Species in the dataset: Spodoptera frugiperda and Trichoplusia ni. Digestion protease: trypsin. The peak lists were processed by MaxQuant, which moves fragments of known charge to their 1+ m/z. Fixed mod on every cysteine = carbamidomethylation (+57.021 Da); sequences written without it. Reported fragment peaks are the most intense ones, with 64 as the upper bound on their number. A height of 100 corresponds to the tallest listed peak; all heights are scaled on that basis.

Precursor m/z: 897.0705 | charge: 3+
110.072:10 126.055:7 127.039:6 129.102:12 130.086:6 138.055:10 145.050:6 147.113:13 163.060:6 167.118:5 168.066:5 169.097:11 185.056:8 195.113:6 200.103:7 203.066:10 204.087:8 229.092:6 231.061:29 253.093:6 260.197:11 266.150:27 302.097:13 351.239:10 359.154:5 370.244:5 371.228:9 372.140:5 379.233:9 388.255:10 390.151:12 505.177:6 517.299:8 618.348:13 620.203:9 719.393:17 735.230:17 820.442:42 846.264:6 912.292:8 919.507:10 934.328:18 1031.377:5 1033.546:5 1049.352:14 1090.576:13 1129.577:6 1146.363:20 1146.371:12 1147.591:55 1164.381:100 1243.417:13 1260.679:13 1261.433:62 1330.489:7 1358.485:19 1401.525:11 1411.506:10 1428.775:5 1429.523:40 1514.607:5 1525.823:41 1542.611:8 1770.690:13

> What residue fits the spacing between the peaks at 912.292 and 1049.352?
With a residue mass of 137.059, histidine (H) matches the gap of 137.060.

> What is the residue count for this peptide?
25 residues.

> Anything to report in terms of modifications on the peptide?
No reportable modification.

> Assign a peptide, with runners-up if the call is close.
DDAQDDDHHDPPAIGGNVTTTEQLK (confidence 99%)

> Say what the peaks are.
110.072	Imm-H
129.102	y1-H2O
130.086	y1-NH3
147.113	y1
167.118	PP-CO internal
169.097	PA internal
195.113	PP internal
200.103	AQ internal
203.066	a2
229.092	GGN internal
231.061	b2
253.093	DH internal
260.197	y2
266.150	PPA internal
302.097	b3
359.154	TEQ internal
370.244	y3-H2O
371.228	y3-NH3
379.233	PPAI internal
388.255	y3
390.151	DHH internal
505.177	DDHH internal
517.299	y4
618.348	y5
719.393	y6
820.442	y7
912.292	b8
919.507	y8
1033.546	y9
1049.352	b9
1090.576	y10
1129.577	y11-H2O
1146.371	b10-H2O
1147.591	y11
1164.381	b10
1243.417	b11-H2O
1260.679	y12
1261.433	b11
1330.489	a12
1358.485	b12
1401.525	a13
1411.506	b13-H2O
1428.775	y14
1429.523	b13
1514.607	a14
1525.823	y15
1542.611	b14
1770.690	b17

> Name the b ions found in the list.
b2, b3, b8, b9, b10, b11, b12, b13, b14 and b17.

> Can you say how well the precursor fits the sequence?
The calculated m/z is 897.0706, so the error is -0.1 ppm.

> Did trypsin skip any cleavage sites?
Count: 0.